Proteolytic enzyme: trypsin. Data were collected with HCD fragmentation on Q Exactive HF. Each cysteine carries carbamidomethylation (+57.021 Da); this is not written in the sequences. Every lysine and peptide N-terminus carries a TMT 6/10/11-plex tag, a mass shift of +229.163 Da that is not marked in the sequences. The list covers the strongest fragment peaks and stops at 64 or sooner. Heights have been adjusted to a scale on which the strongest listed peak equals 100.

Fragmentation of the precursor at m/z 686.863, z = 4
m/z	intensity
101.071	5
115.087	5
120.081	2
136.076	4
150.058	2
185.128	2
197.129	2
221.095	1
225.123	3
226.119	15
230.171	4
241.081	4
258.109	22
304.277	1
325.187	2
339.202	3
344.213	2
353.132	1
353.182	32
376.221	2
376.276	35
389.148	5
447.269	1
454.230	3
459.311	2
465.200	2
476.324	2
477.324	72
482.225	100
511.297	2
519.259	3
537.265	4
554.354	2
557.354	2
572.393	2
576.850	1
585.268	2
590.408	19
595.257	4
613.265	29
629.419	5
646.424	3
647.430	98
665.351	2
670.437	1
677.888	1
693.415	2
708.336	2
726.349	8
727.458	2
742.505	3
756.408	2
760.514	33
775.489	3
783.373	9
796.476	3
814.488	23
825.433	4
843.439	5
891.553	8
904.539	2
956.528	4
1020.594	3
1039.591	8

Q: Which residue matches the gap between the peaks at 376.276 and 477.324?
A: The distance between the peaks is 101.048, which fits the residue mass of threonine (T), 101.048.

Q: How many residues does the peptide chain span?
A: 21 amino acid residues.

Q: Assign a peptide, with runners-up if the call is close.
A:
  NPLSDSLYDCVFTVEGAGLTK, 99%

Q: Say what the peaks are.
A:
120.081  immonium F
136.076  immonium Y
230.171  tag ion
258.109  internal-EGA
344.213  b1
376.276  y1
459.311  y2-H2O
477.324  y2
554.354  b3
572.393  y3-H2O
590.408  y3
629.419  y4-H2O
647.430  y4
756.408  b5
775.489  y6
825.433  b6-H2O
843.439  b6
904.539  y7
956.528  b7

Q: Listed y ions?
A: y1, y2, y3, y4, y6 and y7.